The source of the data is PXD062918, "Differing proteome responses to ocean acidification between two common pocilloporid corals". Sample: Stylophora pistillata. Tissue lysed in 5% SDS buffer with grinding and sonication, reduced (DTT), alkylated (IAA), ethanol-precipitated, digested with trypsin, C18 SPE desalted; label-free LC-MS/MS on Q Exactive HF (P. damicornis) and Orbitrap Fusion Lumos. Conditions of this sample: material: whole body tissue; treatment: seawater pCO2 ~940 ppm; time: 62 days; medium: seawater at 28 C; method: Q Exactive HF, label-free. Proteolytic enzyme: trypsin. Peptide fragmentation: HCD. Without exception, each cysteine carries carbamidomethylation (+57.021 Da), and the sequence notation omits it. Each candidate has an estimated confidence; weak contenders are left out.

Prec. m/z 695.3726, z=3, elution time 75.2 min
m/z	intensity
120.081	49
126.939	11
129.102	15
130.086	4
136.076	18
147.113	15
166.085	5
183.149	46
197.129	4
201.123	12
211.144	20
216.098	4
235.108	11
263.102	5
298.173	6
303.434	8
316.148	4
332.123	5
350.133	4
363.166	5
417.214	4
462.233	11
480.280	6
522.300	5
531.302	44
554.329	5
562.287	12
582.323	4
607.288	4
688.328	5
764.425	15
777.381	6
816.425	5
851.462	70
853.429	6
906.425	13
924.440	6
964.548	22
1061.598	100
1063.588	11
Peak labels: 147.11 y(1) +K, 197.13 y(3)++ +FV, 480.28 y(4) +S, 764.43 y(7) +GNL, 851.46 y(8) +S, 964.55 y(9) +L, 1061.60 y(10) +P, 531.30 y(10)++, 263.10 b(2) +FD, 350.13 b(3) +S, 562.29 b(5) +LV, 924.44 b(9), 129.10 y(1)-H2O, 130.09 y(1)-NH3, 522.30 y(10)-H2O++, 332.12 b(3)-H2O, 906.43 b(9)-H2O, 235.11 a(2), 183.15 internal-PL-CO, 201.12 internal-SL, 211.14 internal-PL, 216.10 internal-SGA, 298.17 internal-PLS, 316.15 internal-DSL, 363.17 internal-FSGA, 462.23 internal-NLSF, 582.32 internal-PLSGNL, 120.08 Imm-F
Ranking:
* FDSLVFSGAVPLSGNLSFVK (confidence 99%)
Modified residues: none
Chemical formula: C98H150N22O28
Bonds covered: 11 of 19
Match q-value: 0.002
Protein match: D-3-phosphoglycerate dehydrogenase (Phgdh, A0A2B4SYA0)
Taxon: Stylophora pistillata
Measured neutral mass: 2083.096 Da
Stretches of unproven order: F1-D2, L4-V5, F6-A9, G14-L16, F18-V19